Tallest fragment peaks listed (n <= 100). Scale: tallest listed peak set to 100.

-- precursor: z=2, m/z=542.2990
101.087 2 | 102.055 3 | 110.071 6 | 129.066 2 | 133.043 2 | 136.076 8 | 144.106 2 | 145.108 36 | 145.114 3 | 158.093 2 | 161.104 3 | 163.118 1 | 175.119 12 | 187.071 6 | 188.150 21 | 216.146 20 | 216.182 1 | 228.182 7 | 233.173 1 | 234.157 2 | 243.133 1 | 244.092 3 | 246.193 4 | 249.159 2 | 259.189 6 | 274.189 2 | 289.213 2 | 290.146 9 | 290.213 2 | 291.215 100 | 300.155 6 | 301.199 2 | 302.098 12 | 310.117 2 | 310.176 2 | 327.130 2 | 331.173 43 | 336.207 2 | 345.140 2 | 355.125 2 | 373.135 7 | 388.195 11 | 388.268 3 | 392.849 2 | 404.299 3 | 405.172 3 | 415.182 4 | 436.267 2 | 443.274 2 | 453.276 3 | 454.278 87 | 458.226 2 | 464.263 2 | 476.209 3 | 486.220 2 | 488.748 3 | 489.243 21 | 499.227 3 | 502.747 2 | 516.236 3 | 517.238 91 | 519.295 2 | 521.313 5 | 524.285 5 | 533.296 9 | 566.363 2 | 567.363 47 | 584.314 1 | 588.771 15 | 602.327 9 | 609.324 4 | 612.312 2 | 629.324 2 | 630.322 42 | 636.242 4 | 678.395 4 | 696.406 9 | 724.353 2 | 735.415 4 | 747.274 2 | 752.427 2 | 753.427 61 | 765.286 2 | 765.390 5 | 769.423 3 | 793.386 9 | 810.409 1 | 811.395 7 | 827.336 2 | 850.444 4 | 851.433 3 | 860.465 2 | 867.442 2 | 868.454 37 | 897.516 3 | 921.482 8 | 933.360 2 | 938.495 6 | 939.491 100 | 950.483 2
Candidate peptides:
1) [iTRAQ4plex]-ADGELYK[iTRAQ4plex], probability 99%
PTMs: an iTRAQ 4-plex tag on the N-terminus and an iTRAQ 4-plex tag on K7 | Monoisotopic mass: 1082.5852 Da | Source protein: Peroxisomal acyl-coenzyme A oxidase 3 (Acox3, Q9EPL9) | Species: Mus musculus | Order taken from the database: none
Peak labels:
102.055,E immonium
136.076,Y immonium
145.108,cleaved tag
187.071,int(GE)
188.150,a1
216.146,b1
243.133,int(EL)
274.189,y1-NH3
291.215,y1
300.155,int(GEL)
302.098,int(DGE)
331.173,b2
388.195,b3
415.182,int(DGEL)
436.267,y2-H2O
454.278,y2
489.243,a4
499.227,b4-H2O
517.238,b4
533.296,parent-H2O²⁺
567.363,y3
602.327,a5
612.312,b5-H2O
630.322,b5
678.395,y4-H2O
696.406,y4
735.415,y5-H2O
753.427,y5
765.390,a6
793.386,b6
850.444,y6-H2O
851.433,y6-NH3
868.454,y6

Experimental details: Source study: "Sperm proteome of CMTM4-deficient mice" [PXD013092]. The material is from Mus musculus. Sample conditions: material: sperm; itraq mix: Cmtm4 knockout and wild type. For digestion, trypsin was used. Spectra were acquired on Q Exactive.